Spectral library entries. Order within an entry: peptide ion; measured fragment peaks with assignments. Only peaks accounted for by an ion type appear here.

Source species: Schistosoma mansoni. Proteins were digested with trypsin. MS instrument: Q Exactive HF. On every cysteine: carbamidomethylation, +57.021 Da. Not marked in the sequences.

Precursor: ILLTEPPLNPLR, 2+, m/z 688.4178
158.092,20 y1-17
175.119,45 y1
183.149,13 int(PL-28)
197.128,32 int(LT-18)
199.180,154 a2
211.144,11 int(PL)
215.138,28 int(LT)
227.175,195 b2
231.097,11 int(TE)
310.212,23 int(LLT-18)
325.187,11 int(PLN)
326.170,39 int(LTE-18)
328.222,12 int(LLT)
340.257,12 b3
344.181,38 int(LTE)
385.256,31 y3
457.265,17 int(LLTE)
499.299,16 y4
709.436,106 y6
789.458,86 y7-17
806.484,999 y7
935.524,112 y8
1036.576,243 y9
1149.663,119 y10
How sure: 99%

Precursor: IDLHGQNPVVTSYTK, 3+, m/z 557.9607
129.102,279 y1-18
130.086,71 y1-17
136.075,193 Imm-Y
147.113,197 y1
169.133,185 int(PV-28)
197.128,70 int(PV)
201.123,253 a2
229.118,93 b2
230.150,36 y2-18
248.161,122 y2
411.223,40 y3
498.256,135 y4
599.303,157 y5
646.336,48 b6-18
680.358,62 y6-18
698.369,938 y6
750.387,56 a7
761.354,97 b7-17
778.381,999 b7
797.436,62 y7
How sure: 99%

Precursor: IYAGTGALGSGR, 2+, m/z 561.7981
86.097,445 Imm-L/I
136.075,366 Imm-Y
158.091,11 y1-17
175.119,153 y1
207.112,18 int(YA-28)
232.140,14 y2
235.107,11 int(YA)
249.159,313 a2
277.154,103 b2
359.167,15 y4-17
376.192,61 y4
489.277,83 y5
617.336,166 y7
718.383,62 y8
757.397,38 y9-18
775.404,361 y9
828.428,84 y10-18
846.441,999 y10
1009.503,179 y11
How sure: 99%

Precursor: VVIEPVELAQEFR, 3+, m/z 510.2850
120.081,472 Imm-F
171.149,547 a2
175.119,329 y1
199.143,652 b2
305.159,100 y2-17
312.226,91 b3
322.187,517 y2
326.170,538 int(EPV)
340.186,123 int(IEP)
441.271,207 b4
451.229,397 y3
538.322,204 b5
562.261,94 y4-17
579.282,771 y4
633.295,93 y5-17
650.324,999 y5
763.413,688 y6
892.450,671 y7
1088.569,229 y9
How sure: 99%